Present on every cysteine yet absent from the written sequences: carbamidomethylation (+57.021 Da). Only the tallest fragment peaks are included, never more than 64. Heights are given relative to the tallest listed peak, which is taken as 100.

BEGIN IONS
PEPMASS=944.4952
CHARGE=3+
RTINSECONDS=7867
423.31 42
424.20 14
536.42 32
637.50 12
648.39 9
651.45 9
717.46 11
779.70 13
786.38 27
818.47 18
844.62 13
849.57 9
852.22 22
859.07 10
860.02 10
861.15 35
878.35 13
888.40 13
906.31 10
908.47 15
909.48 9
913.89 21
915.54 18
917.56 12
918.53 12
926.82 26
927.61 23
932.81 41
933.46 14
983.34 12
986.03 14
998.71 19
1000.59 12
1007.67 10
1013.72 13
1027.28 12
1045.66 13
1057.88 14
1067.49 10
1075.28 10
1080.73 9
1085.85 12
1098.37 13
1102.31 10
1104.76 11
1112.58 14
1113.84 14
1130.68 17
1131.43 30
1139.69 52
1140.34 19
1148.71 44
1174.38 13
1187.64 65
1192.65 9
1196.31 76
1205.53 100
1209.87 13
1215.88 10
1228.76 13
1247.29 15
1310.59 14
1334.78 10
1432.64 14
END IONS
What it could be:
1. EIANQVLDTK[+8.0142]AETVEALMETTLPNGK[+8.0142]	60%
Assignments: 423.31: y4 | 424.20: y4 iso1 | 536.42: y5 | 637.50: y6 | 849.57: y8-H2O | 852.22: b16-H2O²⁺ | 861.15: b16²⁺ | 917.56: b17²⁺ | 983.34: b18²⁺ | 998.71: y9 | 1098.37: b20²⁺ | 1139.69: b21-H2O²⁺ | 1148.71: b21²⁺ | 1196.31: b22-H2O²⁺ | 1205.53: b22²⁺ | 1310.59: b24²⁺

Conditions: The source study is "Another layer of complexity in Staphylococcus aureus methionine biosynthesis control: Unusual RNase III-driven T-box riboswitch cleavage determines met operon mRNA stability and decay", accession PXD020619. The material is from Staphylococcus aureus subsp. aureus str. Newman. The proteins were cleaved with trypsin. Fragmentation by CID. Low-resolution MS/MS; allow 0.5 m/z on fragment masses.